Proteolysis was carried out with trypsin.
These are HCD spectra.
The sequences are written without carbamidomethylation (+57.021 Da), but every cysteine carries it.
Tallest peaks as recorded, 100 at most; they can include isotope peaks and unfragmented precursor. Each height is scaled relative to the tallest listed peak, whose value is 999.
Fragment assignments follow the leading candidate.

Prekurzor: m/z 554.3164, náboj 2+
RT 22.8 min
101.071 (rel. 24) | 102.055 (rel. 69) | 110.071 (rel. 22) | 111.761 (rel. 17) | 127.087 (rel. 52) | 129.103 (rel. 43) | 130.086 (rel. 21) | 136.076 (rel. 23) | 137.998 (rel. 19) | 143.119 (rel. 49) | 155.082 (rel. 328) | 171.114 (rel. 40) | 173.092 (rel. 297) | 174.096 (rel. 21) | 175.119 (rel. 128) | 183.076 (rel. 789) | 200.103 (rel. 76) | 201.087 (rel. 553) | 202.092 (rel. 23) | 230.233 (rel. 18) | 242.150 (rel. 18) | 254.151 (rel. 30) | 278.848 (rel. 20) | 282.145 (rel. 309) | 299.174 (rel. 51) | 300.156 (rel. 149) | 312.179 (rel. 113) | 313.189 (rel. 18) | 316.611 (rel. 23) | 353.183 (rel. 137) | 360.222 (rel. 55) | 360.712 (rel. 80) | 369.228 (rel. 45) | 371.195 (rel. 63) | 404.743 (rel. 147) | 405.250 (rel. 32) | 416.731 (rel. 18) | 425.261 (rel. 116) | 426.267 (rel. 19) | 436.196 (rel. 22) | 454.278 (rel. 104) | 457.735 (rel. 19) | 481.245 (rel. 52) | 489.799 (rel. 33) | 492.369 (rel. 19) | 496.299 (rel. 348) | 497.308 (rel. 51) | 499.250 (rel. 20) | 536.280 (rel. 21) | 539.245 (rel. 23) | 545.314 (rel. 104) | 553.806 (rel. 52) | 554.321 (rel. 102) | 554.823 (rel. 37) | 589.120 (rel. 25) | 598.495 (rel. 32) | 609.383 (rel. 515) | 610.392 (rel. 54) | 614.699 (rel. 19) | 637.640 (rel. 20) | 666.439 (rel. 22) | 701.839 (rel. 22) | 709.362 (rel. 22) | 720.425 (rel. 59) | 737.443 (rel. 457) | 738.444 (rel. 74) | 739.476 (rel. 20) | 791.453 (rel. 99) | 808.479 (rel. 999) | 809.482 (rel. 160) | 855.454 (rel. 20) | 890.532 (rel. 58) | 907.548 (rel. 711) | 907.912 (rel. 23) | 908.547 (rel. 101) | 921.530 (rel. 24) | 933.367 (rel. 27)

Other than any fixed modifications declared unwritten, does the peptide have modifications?
Yes. Mods: acetylation on the N-terminus.

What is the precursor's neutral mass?
1106.618 Da. Working: subtract the proton mass 1.00728 from the m/z, then multiply by 2.

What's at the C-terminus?
R, arginine.

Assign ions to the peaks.
175.12	y1 +R
312.18	y2 +H
425.26	y3 +L
496.30	y4 +A
609.38	y5 +I
737.44	y6 +Q
369.23	y6++
808.48	y7 +A
404.74	y7++
907.55	y8 +V
454.28	y8++
489.80	y9++ +A
201.09	b2 +(ac)-SA
300.16	b3 +V
371.20	b4 +A
499.25	b5 +Q
360.71	y6-NH3++
791.45	y7-NH3
183.08	b2-H2O
282.15	b3-H2O
353.18	b4-H2O
481.25	b5-H2O
102.06	a1
173.09	a2
545.31	parent-H2O++
554.32	parent++
143.12	int. AV-CO
171.11	int. AV
200.10	int. AQ
242.15	int. QI
299.17	int. VAQ
313.19	int. AQI
101.07	immonium Q
110.07	immonium H
174.10	a2 M+1
202.09	b2 M+1
426.27	y3 M+1
554.82	parent++ M+1
610.39	y5 M+1
738.44	y6 M+1
809.48	y7 M+1
908.55	y8 M+1

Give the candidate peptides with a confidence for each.
- (ac)-SAVAQIALHR (very high, 99%)